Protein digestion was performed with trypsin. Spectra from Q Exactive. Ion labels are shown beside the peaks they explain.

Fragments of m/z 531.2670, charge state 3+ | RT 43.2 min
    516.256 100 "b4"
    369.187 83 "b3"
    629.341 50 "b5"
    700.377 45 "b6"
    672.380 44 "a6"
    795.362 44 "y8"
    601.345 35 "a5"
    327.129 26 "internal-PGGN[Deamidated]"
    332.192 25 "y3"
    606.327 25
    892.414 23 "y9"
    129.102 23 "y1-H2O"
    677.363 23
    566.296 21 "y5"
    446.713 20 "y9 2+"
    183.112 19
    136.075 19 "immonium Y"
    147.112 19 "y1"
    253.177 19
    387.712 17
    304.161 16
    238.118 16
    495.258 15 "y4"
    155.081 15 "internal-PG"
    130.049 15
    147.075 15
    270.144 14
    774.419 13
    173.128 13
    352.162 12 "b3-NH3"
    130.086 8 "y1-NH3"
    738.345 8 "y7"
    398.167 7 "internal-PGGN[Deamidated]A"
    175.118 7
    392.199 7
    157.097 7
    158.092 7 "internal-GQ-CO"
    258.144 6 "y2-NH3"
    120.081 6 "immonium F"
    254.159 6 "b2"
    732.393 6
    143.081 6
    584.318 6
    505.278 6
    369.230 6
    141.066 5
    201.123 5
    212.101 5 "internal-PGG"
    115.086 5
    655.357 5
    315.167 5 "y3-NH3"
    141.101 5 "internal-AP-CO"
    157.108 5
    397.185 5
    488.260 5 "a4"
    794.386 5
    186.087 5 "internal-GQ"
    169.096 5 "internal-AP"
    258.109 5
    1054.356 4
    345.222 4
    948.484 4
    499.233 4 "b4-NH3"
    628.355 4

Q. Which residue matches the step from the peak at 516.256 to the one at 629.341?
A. A gap of 113.085 fits leucine or isoleucine (L/I), residue mass 113.084.

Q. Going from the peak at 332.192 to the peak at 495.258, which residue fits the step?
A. A gap of 163.066 fits tyrosine (Y), residue mass 163.063.

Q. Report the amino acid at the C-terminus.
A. K, that is, lysine.

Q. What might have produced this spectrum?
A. RPDFIAPGGN[Deamidated]AYGQK (confidence 98%)

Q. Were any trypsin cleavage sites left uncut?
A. No.

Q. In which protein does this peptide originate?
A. Allophycocyanin (NIES30_12465, A0A1U7J520, Phormidium tenue), residues 62 to 76.